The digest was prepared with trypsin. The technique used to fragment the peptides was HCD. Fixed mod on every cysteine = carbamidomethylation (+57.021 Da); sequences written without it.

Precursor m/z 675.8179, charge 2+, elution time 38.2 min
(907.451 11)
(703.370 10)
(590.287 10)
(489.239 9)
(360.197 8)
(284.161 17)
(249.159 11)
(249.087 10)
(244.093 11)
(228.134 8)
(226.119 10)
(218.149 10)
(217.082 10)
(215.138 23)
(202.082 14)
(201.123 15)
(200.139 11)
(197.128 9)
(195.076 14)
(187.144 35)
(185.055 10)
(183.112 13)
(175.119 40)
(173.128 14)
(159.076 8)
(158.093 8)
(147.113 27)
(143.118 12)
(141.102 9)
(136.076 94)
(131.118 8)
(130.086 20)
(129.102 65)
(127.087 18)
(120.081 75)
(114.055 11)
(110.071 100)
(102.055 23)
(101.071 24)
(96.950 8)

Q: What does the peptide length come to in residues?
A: Residue count: 12.

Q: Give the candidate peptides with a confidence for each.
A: (ac)-ASNEGFLTEGQR [0.99]

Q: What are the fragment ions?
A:
y(1): 175.119
y(3): 360.197
y(4): 489.239
y(5): 590.287
y(6): 703.370
y(8): 907.451
b(1): 114.055
y(1)-NH3: 158.093
imm. Q: 101.071
imm. E: 102.055
imm. F: 120.081

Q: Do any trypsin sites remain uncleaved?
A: No site was missed.